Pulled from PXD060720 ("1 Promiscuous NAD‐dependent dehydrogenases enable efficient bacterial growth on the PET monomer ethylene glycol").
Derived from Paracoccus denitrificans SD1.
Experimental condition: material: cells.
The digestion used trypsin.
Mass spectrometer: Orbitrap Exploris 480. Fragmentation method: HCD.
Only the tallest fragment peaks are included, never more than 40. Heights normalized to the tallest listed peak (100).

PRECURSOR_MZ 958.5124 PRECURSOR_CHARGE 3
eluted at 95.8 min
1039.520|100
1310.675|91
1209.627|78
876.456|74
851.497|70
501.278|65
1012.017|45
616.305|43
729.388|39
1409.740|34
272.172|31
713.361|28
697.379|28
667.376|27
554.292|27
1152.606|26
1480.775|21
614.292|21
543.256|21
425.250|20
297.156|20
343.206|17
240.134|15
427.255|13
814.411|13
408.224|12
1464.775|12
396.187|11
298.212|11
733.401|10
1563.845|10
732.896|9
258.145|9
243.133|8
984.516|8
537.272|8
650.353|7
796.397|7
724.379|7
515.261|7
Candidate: AIIEKPAQPPSNFAVTGLYFLDGTAPR
Probability: 0.99
PTMs: none
Molecular formula: C133H205N33O38
Calculated monoisotopic mass: 2872.5123 Da
Precursor mass error: +1.1 ppm
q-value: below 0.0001
Protein: Glucose-1-phosphate thymidylyltransferase (Pden_2119, A1B3W7)
Taxon: Paracoccus denitrificans
Precursor neutral mass: 2872.515 Da
Stretches of unproven order: A1-I3, K5-Q8, P9-F13, G23-T24, P26-R27
Explained peaks:
240.134,EK-H2O internal
243.133,IE internal
258.145,EK internal
272.172,y2
297.156,PAQ internal
298.212,b3
343.206,y3
396.187,PPSN internal
425.250,KPAQ internal
427.255,b4
501.278,y5
543.256,PPSNF internal
614.292,PPSNFA internal
616.305,y6
697.379,b13²⁺
724.379,b14-NH3²⁺
729.388,y7
732.896,b14²⁺
733.401,b14²⁺ iso1
851.497,b8
876.456,y8
1012.017,y19²⁺
1039.520,y9
1152.606,y10
1209.627,y11
1310.675,y12
1409.740,y13
1464.775,b14
1480.775,y14
1563.845,b15